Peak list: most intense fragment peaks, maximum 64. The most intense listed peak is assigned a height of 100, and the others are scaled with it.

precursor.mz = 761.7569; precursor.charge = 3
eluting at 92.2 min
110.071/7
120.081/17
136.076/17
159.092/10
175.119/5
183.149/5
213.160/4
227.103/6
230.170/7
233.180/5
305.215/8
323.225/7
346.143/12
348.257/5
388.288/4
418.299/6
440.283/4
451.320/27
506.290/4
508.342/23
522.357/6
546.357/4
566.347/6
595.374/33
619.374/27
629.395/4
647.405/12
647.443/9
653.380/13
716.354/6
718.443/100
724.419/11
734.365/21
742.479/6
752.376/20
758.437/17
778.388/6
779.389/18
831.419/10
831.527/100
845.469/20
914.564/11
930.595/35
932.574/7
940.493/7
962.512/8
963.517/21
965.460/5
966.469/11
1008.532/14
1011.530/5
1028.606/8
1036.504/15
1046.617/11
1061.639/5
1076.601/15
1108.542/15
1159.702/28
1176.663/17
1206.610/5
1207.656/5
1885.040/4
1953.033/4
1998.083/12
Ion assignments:
- y_1 +K(tmtpro), 451.32
- y_2 +G, 508.34
- y_3 +S, 595.37
- y_4 +Y, 758.44
- y_5 +S, 845.47
- y_6 +Y, 1008.53
- b_3 +(tmtpro)-GSG, 506.29
- b_4 +I, 619.37
- b_5 +V, 718.44
- b_6 +I, 831.53
- b_7 +V, 930.60
- b_8 +M, 1061.64
- b_9 +D, 1176.66
- internal IV, 213.16
- internal VMD, 346.14
- Imm-Y, 136.08
- tag ion, 305.22
Likeliest peptide: (tmtpro)-GSGIVIVMDVYSYSGK(tmtpro)
Estimated probability: 99%
PTMs: a TMTpro tag on the N-terminus and a TMTpro tag on K16; Chemical formula: C91[13C]14H169N19[15N]4O30S; Theoretical neutral mass: 2282.2478 Da; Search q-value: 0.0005; Protein: Peroxisomal multifunctional enzyme type 2 (Hsd17b4, P97852); Position in protein: 435-450; Species: Rattus norvegicus

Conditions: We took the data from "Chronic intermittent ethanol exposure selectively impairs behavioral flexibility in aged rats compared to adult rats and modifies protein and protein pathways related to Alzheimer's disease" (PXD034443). Sample: Rattus norvegicus. Experimental condition: material: hippocampus; time: aged (70 weeks old at start); tmt mix: ethanol gavage and water gavage rats; fraction: 13. Cleaved with trypsin. Source instrument: Q Exactive HF.